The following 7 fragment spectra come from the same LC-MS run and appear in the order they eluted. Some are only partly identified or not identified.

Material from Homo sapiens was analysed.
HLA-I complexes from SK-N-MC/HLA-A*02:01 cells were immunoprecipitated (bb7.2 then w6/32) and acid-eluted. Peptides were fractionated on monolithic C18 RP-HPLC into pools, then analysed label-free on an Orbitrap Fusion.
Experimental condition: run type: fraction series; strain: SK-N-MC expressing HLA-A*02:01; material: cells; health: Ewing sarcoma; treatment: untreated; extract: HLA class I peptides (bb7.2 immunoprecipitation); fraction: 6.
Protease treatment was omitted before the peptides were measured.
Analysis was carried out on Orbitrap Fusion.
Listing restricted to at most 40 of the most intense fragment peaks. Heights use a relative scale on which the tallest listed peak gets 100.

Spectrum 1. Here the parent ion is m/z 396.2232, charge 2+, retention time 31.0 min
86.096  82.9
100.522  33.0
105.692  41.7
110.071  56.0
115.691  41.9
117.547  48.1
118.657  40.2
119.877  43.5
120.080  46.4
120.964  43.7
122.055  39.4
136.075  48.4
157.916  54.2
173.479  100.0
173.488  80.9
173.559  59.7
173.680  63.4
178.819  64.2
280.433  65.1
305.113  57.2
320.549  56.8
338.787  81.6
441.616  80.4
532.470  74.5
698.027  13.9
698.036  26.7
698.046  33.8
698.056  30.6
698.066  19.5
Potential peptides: unidentified

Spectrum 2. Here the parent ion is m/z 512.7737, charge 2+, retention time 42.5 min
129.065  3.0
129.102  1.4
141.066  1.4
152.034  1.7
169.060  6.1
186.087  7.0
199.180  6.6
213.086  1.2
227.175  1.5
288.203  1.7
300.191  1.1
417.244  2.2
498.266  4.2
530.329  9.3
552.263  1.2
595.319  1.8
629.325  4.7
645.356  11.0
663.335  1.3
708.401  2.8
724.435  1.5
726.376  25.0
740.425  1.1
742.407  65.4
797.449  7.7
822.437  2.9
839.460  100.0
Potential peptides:
1. GQPPDLERI	99%
Precursor error: -2.0 ppm; Source protein: Lysine-specific demethylase 5C (KDM5C, P41229); Protein's organism: Homo sapiens
Peaks accounted for: 169.060 = b_2-NH3+, 186.087 = b_2+, 213.086 = internal PD, 288.203 = y_2+, 417.244 = y_3+, 530.329 = y_4+, 552.263 = internal PPDLE, 645.356 = y_5+, 742.407 = y_6+, 822.437 = y_7-NH3+, 839.460 = y_7+

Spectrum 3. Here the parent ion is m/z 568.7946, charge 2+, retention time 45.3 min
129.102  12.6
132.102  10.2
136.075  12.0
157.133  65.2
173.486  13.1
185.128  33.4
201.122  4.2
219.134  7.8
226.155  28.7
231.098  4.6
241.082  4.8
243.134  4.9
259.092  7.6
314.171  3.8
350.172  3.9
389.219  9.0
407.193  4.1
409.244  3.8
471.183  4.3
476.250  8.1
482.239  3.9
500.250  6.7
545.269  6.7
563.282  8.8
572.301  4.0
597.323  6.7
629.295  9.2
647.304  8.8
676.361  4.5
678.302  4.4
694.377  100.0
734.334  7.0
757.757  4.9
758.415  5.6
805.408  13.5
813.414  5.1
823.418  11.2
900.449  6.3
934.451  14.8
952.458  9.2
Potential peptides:
1. ALEEPKYSSL	99%
Precursor error: -1.3 ppm; Source protein: Eukaryotic translation initiation factor 4 gamma 2 (EIF4G2, P78344); Protein's organism: Homo sapiens
Peaks accounted for: 132.102 = y_1+, 136.075 = imm Y, 157.133 = a_2+, 185.128 = b_2+, 201.122 = y_2-H2O+, 219.134 = y_2+, 226.155 = internal PK, 231.098 = internal EE-CO, 241.082 = internal EE-H2O, 243.134 = internal LE, 259.092 = internal EE, 314.171 = b_3+, 389.219 = internal PKY, 476.250 = internal PKYS, 563.282 = internal PKYSS, 597.323 = y_5+, 676.361 = y_6-H2O+, 694.377 = y_6+, 805.408 = y_7-H2O+, 813.414 = b_7-H2O+, 823.418 = y_7+, 900.449 = b_8-H2O+, 934.451 = y_8-H2O+, 952.458 = y_8+

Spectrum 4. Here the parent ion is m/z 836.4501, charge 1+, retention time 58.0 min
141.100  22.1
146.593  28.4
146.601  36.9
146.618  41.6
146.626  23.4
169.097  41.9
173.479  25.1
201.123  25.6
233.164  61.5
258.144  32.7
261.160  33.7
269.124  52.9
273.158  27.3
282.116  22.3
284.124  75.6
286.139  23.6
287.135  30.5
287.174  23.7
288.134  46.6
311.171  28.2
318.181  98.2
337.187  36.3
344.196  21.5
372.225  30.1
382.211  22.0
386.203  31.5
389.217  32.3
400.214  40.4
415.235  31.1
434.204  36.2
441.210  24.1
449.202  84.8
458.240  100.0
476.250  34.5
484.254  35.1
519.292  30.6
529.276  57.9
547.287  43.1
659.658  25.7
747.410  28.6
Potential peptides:
1. FLGASAVTA	85%
2. LFGASAGTI	5%
The fragments do not clearly separate these candidates.
Precursor error: -1.4 ppm; Source protein: Calcium uptake protein 1, mitochondrial (MICU1, Q9BPX6); Protein's organism: Homo sapiens
Peaks accounted for for the leading candidate: 233.164 = a_2+, 258.144 = internal SAV, 261.160 = b_2+, 287.135 = internal GASA, 318.181 = b_3+, 389.217 = b_4+, 458.240 = b_5-H2O+, 476.250 = b_5+, 519.292 = a_6+, 529.276 = b_6-H2O+, 547.287 = b_6+

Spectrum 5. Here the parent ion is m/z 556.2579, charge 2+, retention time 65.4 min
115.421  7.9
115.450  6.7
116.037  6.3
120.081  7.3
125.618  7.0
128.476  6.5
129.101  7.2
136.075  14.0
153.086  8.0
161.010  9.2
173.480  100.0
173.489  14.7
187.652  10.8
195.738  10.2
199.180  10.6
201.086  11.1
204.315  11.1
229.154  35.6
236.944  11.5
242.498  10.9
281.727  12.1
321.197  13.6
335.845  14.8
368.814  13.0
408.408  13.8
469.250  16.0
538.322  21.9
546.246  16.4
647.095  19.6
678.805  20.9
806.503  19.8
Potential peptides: unassigned

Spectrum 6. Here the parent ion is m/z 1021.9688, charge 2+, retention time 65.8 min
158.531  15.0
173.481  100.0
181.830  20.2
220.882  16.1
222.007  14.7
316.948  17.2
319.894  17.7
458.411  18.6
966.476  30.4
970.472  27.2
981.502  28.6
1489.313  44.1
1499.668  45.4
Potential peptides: none found

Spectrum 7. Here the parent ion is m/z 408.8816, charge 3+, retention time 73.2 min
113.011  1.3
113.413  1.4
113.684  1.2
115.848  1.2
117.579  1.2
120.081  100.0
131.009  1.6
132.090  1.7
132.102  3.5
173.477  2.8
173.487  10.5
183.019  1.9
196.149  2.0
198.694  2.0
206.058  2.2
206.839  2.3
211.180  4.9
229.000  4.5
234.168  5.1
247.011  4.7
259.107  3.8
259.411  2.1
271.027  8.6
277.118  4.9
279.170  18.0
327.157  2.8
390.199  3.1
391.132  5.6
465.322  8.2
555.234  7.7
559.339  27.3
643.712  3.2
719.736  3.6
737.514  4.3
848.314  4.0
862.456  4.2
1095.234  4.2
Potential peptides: unknown